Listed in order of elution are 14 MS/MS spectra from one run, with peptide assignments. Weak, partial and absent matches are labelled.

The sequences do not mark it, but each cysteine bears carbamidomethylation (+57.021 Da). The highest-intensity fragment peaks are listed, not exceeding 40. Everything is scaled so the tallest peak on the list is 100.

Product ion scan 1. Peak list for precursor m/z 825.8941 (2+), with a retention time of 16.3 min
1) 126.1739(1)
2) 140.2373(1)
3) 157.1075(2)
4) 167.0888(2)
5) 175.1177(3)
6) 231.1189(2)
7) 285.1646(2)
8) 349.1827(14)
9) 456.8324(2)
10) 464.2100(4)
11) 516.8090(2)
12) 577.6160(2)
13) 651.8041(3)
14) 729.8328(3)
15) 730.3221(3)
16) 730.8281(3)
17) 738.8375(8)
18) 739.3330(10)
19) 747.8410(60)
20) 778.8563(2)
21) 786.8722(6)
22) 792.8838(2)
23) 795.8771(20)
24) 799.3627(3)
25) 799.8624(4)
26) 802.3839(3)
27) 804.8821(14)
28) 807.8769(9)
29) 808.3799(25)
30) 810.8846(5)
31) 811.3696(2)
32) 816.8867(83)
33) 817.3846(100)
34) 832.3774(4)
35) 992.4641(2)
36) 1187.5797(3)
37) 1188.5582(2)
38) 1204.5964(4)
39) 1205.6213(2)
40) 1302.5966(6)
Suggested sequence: RQGSHHEQARDSSR
Confidence: 90%
Alternatives: none close
Formula: C63H103N29O24
Taxon: Homo sapiens
Ions assigned: 157.1075 y1-H2O, 175.1177 y1, 285.1646 b2, 349.1827 y3, 464.2100 y4, 651.8041 b11²⁺, 729.8328 b13-H2O²⁺, 730.3221 b13-NH3²⁺, 730.8281 b13-NH3²⁺ 13C, 738.8375 b13²⁺, 739.3330 y13-NH3²⁺, 747.8410 y13²⁺, 802.3839 y7-NH3, 816.8867 p-H2O²⁺, 817.3846 p-NH3²⁺, 832.3774 b7, 1187.5797 b10, 1302.5966 b11

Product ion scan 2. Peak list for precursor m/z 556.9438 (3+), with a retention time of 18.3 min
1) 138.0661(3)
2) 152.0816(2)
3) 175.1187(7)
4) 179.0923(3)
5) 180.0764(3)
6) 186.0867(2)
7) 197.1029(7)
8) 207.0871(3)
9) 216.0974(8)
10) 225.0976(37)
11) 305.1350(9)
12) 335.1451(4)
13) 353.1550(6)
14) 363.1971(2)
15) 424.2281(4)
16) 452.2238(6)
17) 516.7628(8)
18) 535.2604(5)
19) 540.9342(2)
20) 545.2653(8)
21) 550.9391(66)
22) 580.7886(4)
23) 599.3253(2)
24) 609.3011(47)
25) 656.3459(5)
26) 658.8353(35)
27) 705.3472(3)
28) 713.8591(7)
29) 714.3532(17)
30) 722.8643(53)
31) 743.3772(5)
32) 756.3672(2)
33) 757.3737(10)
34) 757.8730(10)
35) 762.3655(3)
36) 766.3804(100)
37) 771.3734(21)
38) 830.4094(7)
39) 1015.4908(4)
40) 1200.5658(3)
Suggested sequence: HSQVGQGQSSGPRTSR
Confidence: 99%
Alternatives: none close
Formula: C65H109N27O25
Taxon: Homo sapiens
Ions assigned: 175.1187 y1, 186.0867 int GQ, 197.1029 a2, 207.0871 b2-H2O, 216.0974 int SQ, 225.0976 b2, 335.1451 b3-H2O, 353.1550 b3, 363.1971 y3, 424.2281 a4, 452.2238 b4, 516.7628 y10²⁺, 550.9391 p-H2O³⁺, 580.7886 y11²⁺, 599.3253 y5-NH3, 609.3011 y12²⁺, 656.3459 y6-NH3, 658.8353 y13²⁺, 713.8591 y14-H2O²⁺, 714.3532 y14-NH3²⁺, 722.8643 y14²⁺, 743.3772 y7-NH3, 757.3737 y15-H2O²⁺, 757.8730 y15-NH3²⁺, 766.3804 y15²⁺, 830.4094 y8-NH3, 1015.4908 y10-NH3, 1200.5658 y12-NH3

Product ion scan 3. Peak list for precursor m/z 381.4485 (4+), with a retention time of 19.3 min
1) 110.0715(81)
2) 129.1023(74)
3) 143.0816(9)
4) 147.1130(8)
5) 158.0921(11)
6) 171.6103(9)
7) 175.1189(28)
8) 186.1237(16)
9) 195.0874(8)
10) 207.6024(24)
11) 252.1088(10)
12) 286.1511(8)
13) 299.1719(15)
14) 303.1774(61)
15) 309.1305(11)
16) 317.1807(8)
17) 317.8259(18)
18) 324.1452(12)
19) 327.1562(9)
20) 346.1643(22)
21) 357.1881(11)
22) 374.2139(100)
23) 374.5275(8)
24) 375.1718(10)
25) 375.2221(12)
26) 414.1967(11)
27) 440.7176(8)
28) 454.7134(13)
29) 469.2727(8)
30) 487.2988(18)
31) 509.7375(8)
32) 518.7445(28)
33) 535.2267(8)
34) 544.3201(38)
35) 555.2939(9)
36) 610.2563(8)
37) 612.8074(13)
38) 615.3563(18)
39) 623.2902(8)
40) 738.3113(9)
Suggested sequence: GAEAYHFFILAQR
Confidence: 75%
Alternatives: none close
Ions assigned: 110.0715 imm H, 158.0921 y1-NH3, 175.1189 y1, 286.1511 y2-NH3, 303.1774 y2, 357.1881 y3-NH3, 374.2139 y3, 487.2988 y4, 509.7375 b9-H2O²⁺, 518.7445 b9²⁺

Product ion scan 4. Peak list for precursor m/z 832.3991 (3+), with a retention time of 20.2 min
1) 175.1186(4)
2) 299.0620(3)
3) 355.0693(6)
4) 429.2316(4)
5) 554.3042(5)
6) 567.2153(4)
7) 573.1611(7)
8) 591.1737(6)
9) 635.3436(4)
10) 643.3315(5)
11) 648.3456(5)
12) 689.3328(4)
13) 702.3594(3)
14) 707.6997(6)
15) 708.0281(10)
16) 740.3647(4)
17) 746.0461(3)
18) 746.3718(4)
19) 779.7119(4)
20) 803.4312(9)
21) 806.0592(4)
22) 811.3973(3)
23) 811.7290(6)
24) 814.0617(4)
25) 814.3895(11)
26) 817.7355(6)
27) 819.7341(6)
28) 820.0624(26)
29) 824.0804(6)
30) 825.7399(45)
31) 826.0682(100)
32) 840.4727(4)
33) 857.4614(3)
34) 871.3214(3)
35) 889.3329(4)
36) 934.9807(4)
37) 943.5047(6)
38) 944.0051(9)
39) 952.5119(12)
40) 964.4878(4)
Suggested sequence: unidentified

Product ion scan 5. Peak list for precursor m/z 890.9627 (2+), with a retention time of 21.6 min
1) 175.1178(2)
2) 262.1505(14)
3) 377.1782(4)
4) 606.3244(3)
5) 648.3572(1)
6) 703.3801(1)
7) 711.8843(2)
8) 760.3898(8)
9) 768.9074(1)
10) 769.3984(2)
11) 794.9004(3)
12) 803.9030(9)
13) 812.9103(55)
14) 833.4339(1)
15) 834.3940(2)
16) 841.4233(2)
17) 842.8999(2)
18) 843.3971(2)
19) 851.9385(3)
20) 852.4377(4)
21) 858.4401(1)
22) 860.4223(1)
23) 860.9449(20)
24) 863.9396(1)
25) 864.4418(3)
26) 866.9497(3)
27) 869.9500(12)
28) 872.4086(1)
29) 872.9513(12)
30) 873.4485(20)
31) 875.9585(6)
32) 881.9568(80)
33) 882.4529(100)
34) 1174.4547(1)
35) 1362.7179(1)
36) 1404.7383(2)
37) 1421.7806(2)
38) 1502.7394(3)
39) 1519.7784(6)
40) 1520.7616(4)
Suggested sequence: HSGIPRGQASSAVRDSR
Confidence: 90%
Alternatives: none close
Formula: C71H121N29O25
Taxon: Homo sapiens
Ions assigned: 175.1178 y1, 262.1505 y2, 377.1782 y3, 648.3572 b6, 703.3801 y6, 760.3898 b15²⁺, 794.9004 b16-H2O²⁺, 803.9030 b16²⁺, 833.4339 b8, 860.4223 y8-NH3, 881.9568 p-H2O²⁺, 882.4529 p-NH3²⁺, 1404.7383 b14, 1502.7394 b15-NH3, 1519.7784 b15

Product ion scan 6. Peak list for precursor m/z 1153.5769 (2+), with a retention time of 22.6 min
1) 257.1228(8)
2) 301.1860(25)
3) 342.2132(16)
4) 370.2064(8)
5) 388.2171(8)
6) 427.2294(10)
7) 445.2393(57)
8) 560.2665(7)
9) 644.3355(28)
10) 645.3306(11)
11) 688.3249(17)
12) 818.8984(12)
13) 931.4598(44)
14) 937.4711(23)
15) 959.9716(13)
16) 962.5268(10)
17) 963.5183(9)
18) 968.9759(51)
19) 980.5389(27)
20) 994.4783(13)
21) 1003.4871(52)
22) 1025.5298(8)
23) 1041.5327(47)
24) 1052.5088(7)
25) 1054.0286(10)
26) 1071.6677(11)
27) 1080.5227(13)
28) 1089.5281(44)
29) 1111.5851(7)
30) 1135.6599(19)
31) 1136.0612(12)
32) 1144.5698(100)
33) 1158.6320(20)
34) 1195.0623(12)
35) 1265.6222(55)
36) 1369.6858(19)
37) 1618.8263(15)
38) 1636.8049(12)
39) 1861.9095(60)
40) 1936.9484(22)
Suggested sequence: no peptide assigned

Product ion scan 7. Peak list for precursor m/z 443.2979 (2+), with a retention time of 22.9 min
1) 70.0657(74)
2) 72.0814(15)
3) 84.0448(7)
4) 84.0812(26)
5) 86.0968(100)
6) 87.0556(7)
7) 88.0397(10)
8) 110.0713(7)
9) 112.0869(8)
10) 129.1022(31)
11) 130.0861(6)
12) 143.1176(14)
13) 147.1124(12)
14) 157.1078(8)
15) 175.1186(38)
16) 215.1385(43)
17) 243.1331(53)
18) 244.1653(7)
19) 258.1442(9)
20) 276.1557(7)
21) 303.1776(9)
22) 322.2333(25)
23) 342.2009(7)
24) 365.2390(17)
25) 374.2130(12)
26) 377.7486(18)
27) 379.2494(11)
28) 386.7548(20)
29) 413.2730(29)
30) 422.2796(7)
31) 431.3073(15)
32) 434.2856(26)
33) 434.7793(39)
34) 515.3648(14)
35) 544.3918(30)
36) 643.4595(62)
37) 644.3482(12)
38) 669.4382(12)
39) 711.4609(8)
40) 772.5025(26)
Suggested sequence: IEVLKRK
Confidence: 80%
Alternatives: none close
Ions assigned: 72.0814 imm V, 84.0448 imm E-H2O, 84.0812 imm K-NH3, 86.0968 imm L/I, 112.0869 imm R-NH3, 129.1022 y1-H2O, 130.0861 y1-NH3, 147.1124 y1, 215.1385 a2, 243.1331 b2, 322.2333 y5²⁺, 342.2009 b3, 377.7486 y6-H2O²⁺, 386.7548 y6²⁺, 431.3073 y3, 434.7793 p-NH3²⁺, 544.3918 y4, 643.4595 y5, 772.5025 y6

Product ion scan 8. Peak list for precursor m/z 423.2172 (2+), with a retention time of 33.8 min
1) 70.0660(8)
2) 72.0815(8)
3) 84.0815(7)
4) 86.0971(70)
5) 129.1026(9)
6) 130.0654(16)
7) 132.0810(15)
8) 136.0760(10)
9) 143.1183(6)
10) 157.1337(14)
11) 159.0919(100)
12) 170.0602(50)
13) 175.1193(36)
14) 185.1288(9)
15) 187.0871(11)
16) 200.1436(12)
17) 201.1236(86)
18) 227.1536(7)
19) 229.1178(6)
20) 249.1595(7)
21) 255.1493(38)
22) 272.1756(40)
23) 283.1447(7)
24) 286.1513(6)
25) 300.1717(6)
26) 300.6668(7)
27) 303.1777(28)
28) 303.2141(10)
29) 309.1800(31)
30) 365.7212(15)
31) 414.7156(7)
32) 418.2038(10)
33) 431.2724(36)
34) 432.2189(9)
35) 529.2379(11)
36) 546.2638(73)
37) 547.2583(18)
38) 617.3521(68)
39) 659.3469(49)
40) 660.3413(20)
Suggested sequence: WIADGQR
Confidence: 60%
Alternatives: none close
Ions assigned: 86.0971 imm L/I, 157.1337 int IA-CO, 159.0919 imm W, 175.1193 y1, 185.1288 int IA, 272.1756 a2, 286.1513 y2-NH3, 300.1717 b2, 303.1777 y2, 529.2379 y5-NH3, 546.2638 y5, 659.3469 y6

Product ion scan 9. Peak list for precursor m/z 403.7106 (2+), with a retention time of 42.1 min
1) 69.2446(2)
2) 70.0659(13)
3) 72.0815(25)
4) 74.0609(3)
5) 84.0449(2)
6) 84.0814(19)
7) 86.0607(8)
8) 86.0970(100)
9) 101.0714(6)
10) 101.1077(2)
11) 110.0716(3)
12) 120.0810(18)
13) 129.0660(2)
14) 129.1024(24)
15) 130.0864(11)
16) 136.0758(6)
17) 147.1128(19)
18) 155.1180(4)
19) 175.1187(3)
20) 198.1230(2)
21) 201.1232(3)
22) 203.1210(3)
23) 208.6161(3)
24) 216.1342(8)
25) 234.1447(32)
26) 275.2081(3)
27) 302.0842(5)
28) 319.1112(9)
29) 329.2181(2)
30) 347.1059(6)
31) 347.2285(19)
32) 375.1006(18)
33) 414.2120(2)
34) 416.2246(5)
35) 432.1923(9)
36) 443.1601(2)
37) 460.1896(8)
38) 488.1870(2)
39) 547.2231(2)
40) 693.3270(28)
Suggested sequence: unassigned

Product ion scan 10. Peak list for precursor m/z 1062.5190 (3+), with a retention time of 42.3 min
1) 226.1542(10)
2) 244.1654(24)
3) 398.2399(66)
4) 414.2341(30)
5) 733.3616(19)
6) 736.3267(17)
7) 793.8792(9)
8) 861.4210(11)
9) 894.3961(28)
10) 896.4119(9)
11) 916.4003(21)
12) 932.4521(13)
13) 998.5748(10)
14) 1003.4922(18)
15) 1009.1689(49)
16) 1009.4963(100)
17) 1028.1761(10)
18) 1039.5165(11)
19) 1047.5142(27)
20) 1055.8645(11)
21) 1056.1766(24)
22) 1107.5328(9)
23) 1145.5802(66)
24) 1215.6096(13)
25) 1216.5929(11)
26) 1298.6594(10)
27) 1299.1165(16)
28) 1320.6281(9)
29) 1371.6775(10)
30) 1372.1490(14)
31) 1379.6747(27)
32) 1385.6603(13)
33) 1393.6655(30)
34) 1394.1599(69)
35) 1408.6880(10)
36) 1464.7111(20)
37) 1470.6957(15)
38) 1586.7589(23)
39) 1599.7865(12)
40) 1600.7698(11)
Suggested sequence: unassigned

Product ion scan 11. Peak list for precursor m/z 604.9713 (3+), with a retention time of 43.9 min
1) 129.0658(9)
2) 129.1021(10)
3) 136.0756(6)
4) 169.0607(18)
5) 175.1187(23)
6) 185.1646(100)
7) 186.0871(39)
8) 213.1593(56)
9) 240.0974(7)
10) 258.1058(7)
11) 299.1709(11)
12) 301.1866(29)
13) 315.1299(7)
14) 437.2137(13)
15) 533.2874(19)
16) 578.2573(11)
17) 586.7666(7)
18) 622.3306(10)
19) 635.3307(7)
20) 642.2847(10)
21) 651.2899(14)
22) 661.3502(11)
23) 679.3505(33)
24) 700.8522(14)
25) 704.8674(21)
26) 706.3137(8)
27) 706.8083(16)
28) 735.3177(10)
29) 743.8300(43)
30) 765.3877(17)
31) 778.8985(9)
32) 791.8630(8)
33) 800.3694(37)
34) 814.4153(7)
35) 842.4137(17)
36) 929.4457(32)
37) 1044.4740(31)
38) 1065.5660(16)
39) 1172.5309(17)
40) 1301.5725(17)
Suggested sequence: GQAGVMGFPGPKGAAGEPGK
Confidence: 90%
Alternatives: none close
Formula: C79H125N23O24S
Taxon: Homo sapiens
Ions assigned: 129.1021 y1-H2O, 169.0607 b2-NH3, 186.0871 b2, 240.0974 b3-NH3, 258.1058 int AGE, 301.1866 y3, 533.2874 y12²⁺, 635.3307 y14²⁺, 700.8522 y15²⁺, 778.8985 y17²⁺, 814.4153 y18²⁺, 1065.5660 y12
Another precursor seems to contribute: IVLGQEQDSYGGKFDR/3 at m/z 604.64, with 175.1187 y1, 213.1593 b2, 437.2137 y3, 622.3306 y5, 679.3505 y6, 842.4137 y7, 929.4457 y8, 1044.4740 y9, 1172.5309 y10, 1301.5725 y11

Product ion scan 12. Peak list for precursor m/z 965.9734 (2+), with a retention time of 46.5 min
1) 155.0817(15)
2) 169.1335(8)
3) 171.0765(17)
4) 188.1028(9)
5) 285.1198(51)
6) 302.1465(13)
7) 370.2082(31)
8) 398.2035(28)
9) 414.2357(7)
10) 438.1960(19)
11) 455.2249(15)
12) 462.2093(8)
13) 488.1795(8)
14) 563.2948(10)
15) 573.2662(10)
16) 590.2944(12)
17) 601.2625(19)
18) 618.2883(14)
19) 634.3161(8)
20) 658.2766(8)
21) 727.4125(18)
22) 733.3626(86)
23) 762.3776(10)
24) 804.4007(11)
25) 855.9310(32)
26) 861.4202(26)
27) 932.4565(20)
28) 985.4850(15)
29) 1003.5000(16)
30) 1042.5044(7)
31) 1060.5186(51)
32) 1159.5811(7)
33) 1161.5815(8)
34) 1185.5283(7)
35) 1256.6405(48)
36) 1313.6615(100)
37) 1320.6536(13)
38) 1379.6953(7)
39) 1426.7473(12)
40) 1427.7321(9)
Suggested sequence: unassigned

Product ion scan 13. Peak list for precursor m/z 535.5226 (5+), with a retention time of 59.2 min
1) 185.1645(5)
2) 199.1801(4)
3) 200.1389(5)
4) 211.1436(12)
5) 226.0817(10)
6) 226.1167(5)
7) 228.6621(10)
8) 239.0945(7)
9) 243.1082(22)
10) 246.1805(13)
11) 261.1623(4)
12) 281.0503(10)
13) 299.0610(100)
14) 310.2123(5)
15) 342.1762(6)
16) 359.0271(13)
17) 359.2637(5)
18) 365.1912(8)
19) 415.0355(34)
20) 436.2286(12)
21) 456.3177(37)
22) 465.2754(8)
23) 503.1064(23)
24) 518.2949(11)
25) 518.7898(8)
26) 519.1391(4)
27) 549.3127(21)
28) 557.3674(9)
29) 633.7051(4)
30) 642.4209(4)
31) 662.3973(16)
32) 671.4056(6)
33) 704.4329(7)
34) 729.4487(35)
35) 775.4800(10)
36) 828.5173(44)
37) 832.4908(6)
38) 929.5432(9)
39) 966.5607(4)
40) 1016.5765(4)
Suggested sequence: NLHALILVNNKISKVSPGAFTPLVK
Confidence: 99%
Alternatives: none close
Formula: C124H209N33O32
Taxon: Homo sapiens
Ions assigned: 200.1389 a2, 226.1167 int PGA, 228.6621 y4²⁺, 246.1805 y2, 310.2123 int PLV, 359.2637 y3, 365.1912 b3, 436.2286 b4, 456.3177 y4, 465.2754 y9²⁺, 549.3127 b5, 557.3674 y5, 633.7051 b18³⁺, 662.3973 b6, 671.4056 y19³⁺, 704.4329 y6, 775.4800 b7, 832.4908 y8, 929.5432 y9, 1016.5765 y10

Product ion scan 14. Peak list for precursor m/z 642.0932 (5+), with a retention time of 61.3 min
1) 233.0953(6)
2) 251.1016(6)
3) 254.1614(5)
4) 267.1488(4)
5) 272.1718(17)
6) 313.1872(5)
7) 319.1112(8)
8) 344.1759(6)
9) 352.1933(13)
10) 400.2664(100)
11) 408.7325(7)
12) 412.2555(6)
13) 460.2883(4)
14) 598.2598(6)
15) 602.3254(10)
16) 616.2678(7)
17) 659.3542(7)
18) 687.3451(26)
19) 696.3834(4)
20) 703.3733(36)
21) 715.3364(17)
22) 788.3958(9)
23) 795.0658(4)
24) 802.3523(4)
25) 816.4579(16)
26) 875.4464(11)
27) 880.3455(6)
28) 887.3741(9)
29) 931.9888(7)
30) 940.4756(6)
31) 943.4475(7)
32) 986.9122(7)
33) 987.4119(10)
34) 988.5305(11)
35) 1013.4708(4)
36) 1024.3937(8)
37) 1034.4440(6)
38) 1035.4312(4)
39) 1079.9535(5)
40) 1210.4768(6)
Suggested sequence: no reliable match

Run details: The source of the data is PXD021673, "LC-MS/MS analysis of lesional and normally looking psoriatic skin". The sample comes from Homo sapiens. Experimental condition: material: healthy skin; clinical group: healthy volunteer. Proteolysis: trypsin. Acquisition: HCD on Q Exactive.